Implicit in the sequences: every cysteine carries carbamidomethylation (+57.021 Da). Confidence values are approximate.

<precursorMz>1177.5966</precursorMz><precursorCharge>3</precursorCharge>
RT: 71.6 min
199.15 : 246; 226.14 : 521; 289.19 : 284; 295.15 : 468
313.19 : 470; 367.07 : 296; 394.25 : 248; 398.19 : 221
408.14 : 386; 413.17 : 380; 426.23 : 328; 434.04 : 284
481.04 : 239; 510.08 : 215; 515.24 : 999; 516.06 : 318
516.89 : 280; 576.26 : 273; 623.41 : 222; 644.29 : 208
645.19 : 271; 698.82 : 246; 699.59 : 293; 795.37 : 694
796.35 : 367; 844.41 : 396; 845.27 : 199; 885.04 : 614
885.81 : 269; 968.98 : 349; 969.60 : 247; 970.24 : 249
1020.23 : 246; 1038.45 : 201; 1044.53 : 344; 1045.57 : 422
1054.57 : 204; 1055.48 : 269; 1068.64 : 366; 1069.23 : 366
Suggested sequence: RQQPIGDASTLQTPTPAPQSIPSDSLSLEPENR
P(correct): 90%
Mods: none | Elemental formula: C149H244N44O55 | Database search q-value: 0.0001 | From protein: CST complex subunit TEN1 (Ten1, Q9D7K2) | Organism: Mus musculus | Observed mass: 3529.768 Da
Annotation:
289.19	y2
398.19	b7++
413.17	b3
434.04	b8++
515.24	y4
516.06	y4 isotope
623.41	b5
644.29	y5
698.82	b13++
795.37	b7
796.35	b7 isotope
844.41	y7
845.27	y7 isotope
885.04	y16++
968.98	y18++
1038.45	b20++
1044.53	y9
1054.57	b10

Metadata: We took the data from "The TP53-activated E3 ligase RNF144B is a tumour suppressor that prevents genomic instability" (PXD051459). The biological source of the sample is Mus musculus. Protein cleavage by trypsin. The mass spectrometer used was Orbitrap Eclipse, with HCD as the fragmentation method. The fragment scans are low resolution (about ±0.5 m/z).